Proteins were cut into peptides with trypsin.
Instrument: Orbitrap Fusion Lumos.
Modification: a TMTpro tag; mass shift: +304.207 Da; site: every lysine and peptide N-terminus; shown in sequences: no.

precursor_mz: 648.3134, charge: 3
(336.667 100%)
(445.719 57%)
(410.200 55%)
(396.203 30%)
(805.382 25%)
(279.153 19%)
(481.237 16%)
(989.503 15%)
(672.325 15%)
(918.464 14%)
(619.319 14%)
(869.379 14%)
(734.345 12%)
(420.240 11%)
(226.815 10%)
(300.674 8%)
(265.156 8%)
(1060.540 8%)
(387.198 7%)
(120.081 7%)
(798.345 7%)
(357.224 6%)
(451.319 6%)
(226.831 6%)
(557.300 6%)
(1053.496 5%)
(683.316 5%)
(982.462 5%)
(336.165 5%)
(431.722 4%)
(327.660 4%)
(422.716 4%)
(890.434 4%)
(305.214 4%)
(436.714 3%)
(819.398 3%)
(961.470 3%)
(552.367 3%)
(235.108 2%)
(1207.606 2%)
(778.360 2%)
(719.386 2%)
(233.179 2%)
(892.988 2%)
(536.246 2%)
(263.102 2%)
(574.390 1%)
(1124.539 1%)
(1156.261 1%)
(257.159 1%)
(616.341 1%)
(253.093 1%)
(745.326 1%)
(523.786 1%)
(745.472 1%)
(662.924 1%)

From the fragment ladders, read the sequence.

The precursor m/z of 648.3134 at charge 3+ translates to a neutral mass of 1941.918 Da.

y ions: C-terminus first, starting mass water plus a proton (19.018):
y ion 536.246: +517.228 = a gap (residues unknown)
y ion 683.316: +147.070 = F
y ion 798.345: +115.029 = D
y ion 869.379: +71.034 = A
y ion 982.462: +113.083 = L/I
y ion 1053.496: +71.034 = A
y ion 1124.539: +71.043 = A
From the last y ion up to MH+: 818.39 = a gap (residues unknown)

Stepping through the b ions from the N-terminus, beginning from a proton (1.007):
b1 420.240: +419.233 = D with the terminal +304.21
b2 557.300: +137.060 = H
b3 672.325: +115.025 = D
b4 819.398: +147.073 = F
b5 890.434: +71.036 = A
b6 961.470: +71.036 = A

Sequence with mass gaps: DHDFAALADF<517.228>. Read L as L or I.

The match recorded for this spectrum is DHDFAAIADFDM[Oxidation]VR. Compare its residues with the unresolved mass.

- DM[Oxidation]VR: calculated 517.232, observed 517.228
Total: 1941.922 Da calculated, 1941.918 Da from the precursor.

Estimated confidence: 99%
Assigned peaks:
336.667,b3++
445.719,b5++
410.200,b4++
805.382,y7-CH4SO
279.153,b2++
481.237,b6++
989.503,y9-CH4SO
672.325,b3
918.464,y8-CH4SO
619.319,y5-CH4SO
869.379,y7
734.345,y6-CH4SO
420.240,b1
1060.540,y10-CH4SO
120.081,immonium F
798.345,y6
357.224,y3-CH4SO
557.300,b2
1053.496,y9
683.316,y5
982.462,y8
327.660,b3-H2O++
890.434,b5
305.214,whole tag
436.714,b5-H2O++
819.398,b4
961.470,b6
235.108,int(DF-CO)
1207.606,y11-CH4SO
536.246,y4
263.102,int(DF)
1124.539,y10
257.159,y2-NH3
253.093,int(HD)